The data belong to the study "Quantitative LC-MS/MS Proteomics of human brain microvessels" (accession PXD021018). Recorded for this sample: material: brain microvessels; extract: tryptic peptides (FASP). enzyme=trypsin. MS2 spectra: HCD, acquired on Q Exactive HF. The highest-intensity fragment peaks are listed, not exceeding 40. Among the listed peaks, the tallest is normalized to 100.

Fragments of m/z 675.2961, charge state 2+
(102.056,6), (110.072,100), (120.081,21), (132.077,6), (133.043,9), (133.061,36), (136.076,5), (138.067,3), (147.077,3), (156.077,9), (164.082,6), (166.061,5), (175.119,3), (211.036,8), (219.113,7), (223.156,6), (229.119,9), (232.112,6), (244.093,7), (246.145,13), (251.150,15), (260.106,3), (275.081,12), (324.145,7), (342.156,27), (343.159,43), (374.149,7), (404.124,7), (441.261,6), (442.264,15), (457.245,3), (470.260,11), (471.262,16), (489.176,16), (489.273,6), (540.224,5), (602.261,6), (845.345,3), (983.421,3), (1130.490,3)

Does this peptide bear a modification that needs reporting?
Yes. Modification entry: carbamidomethylation on C2 and carbamidomethylation on C8.

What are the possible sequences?
NC(cam)VDINEC(cam)VLN
Reliability: 99%

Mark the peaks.
* 133.061 = y(1)
* 246.145 = y(2)
* 275.081 = b(2)
* 374.149 = b(3)
* 489.176 = b(4)
* 602.261 = b(5)
* 845.345 = b(7)
* 229.119 = y(2)-NH3
* 343.159 = int. DIN
* 404.124 = int. NEC(cam)
* 102.056 = imm. E
* 133.043 = imm. C(cam)

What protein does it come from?
Fibrillin-1 (FBN1, P35555), residues 762 to 772.

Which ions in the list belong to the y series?
y1 and y2.

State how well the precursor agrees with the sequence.
By calculation the m/z is 675.2948, which means an error of +1.9 ppm.

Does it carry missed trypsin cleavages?
There are none.